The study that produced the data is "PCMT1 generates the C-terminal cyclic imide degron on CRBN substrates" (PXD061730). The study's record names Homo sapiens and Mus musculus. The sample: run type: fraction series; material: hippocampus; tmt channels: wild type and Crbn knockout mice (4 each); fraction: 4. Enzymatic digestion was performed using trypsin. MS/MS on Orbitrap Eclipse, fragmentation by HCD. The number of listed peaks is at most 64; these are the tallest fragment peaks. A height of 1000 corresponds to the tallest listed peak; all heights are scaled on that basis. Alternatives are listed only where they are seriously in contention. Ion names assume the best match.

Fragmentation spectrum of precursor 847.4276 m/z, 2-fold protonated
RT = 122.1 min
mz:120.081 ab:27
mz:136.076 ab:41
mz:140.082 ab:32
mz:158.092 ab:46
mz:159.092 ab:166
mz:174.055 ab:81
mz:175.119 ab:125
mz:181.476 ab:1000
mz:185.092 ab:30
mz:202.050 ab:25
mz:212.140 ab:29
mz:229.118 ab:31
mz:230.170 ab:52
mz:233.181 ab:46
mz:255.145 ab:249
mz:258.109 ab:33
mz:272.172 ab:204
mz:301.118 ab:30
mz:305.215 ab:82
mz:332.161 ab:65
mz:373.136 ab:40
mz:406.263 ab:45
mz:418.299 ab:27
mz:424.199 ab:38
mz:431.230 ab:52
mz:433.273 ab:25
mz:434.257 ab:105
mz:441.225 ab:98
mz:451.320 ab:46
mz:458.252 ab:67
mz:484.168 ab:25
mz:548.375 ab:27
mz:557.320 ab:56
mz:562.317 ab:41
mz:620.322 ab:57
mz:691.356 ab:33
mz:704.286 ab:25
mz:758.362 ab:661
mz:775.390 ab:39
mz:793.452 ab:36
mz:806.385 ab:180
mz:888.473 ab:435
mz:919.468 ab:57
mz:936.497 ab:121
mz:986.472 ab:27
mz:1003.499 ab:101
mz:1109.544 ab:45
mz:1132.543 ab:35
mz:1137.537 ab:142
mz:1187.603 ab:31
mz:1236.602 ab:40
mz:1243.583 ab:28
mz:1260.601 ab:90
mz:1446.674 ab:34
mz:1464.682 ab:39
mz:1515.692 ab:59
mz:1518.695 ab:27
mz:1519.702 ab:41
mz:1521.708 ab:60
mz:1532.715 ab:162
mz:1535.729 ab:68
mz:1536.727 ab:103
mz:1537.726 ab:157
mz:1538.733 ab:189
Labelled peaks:
158.092 y1-NH3+
159.092 imm W
175.119 y1+
229.118 int. DL
255.145 y2-NH3+
258.109 int. QE
272.172 y2+
305.215 cleaved tag
332.161 int. LW(+31.99)
373.136 int. QED
406.263 a1+
431.230 int. LW(+31.99)V
434.257 b1+
441.225 y3-NH3+
458.252 y3+
557.320 y4+
562.317 b2+
691.356 b3+
758.362 y5-NH3+
775.390 y5+
806.385 b4+
888.473 y6+
919.468 b5+
986.472 y7-NH3+
1003.499 y7+
1109.544 a6+
1132.543 y8+
1137.537 b6+
1236.602 b7+
1243.583 y9-NH3+
1260.601 y9+
Leading candidate: (+304.21)-EQEDLW(+31.99)VWPR
How sure: 90%
Chemical formula: C71[13C]7H113N17[15N]2O23
Calculated mass: 1692.8432 Da
Precursor mass error: -1.5 ppm
Share of listed intensity explained: 55%
Backbone bonds with an ion: 9 of 9
Protein's organism: Mus musculus
Residues the ladder does not order: none